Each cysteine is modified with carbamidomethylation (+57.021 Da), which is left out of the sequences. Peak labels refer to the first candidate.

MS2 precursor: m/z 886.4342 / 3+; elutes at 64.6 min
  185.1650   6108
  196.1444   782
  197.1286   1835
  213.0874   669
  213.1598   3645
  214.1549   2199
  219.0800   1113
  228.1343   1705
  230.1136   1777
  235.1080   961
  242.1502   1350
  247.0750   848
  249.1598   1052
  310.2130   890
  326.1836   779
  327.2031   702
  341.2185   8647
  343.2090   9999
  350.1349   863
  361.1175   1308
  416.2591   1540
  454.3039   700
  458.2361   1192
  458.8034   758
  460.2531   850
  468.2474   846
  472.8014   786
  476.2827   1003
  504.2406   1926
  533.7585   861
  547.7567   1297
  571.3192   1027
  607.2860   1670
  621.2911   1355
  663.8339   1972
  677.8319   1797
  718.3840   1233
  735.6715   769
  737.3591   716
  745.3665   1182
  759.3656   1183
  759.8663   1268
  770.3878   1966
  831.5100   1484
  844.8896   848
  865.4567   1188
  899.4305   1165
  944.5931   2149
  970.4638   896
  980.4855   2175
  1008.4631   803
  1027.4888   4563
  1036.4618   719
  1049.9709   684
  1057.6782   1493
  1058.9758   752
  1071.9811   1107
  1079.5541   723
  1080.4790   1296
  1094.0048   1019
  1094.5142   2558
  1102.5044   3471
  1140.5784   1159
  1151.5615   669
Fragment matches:
* 476.2827 = y4
* 770.3878 = y6 +YM
* 899.4305 = y7 +E
* 970.4638 = y8 +A
* 1027.4888 = y9 +G
* 1140.5784 = y10 +L
* 1102.5044 = y19++
* 213.1598 = b2 +LV
* 341.2185 = b3 +Q
* 454.3039 = b4 +L
* 1094.5142 = b10
* 185.1650 = a2
* 242.1502 = int(LGA)
Best candidate: LVQLPTTTDSFLYLGAEYMSTIR + a calcium ion in place of two protons (+37.947 Da) (site open), 40%
Neutral mass: 2656.281 Da

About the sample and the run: Protein cleavage by trypsin. MS2 spectra: HCD, acquired on Q Exactive.